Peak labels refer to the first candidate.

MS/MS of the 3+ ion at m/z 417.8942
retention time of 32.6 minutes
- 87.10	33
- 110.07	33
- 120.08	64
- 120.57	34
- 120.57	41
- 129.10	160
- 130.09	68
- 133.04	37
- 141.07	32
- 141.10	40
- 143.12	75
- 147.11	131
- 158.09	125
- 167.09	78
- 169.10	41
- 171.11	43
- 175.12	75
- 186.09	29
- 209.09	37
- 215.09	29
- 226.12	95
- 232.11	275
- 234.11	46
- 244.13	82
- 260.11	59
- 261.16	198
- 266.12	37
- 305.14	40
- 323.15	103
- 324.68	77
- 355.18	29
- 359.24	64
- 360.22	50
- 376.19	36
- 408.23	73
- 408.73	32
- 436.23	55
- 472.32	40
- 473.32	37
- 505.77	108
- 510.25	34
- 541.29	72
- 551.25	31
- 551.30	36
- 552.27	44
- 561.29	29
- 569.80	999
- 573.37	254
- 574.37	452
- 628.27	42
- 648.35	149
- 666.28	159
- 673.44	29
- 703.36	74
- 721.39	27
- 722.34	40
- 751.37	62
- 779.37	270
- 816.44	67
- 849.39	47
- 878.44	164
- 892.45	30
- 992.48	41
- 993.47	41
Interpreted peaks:
- 147.11: y1
- 261.16: y2
- 703.36: y6
- 816.44: y7
- 408.73: y7++
- 505.77: y8++
- 541.29: y9++
- 569.80: y10++
- 171.11: b2
- 436.23: b4
- 779.37: b7
- 892.45: b8
- 129.10: y1-H2O
- 130.09: y1-NH3
- 244.13: y2-NH3
- 561.29: y10-NH3++
- 143.12: a2
- 408.23: a4
- 751.37: a7
- 266.12: AH[+57.0215] internal
- 323.15: GAH[+57.0215] internal
- 110.07: Imm-H
Likeliest peptide: IGAH[+57.0215]IDDIVNK (strong, 90%)
PTMs: carbamidomethylation on H4
Elemental formula: C54H90N16O18
Calculated monoisotopic mass: 1250.6619 Da
Error: -0.9 ppm
Bond coverage: 9 of 10
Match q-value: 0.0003
From protein: Condensin complex subunit dpy-26 (dpy-26, G5EGE9)

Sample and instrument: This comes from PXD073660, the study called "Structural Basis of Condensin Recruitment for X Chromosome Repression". The sample under study is from Caenorhabditis elegans. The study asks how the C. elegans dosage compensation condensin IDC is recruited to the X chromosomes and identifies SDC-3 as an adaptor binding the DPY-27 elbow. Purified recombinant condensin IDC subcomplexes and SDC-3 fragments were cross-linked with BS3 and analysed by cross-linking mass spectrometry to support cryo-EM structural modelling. Recorded for this sample: treatment: BS3 cross-linking; dose: 0.5 mM BS3; extract: in-gel trypsin digest of cross-linked bands. Enzyme: trypsin. The experiment used Orbitrap Ascend as its mass spectrometer.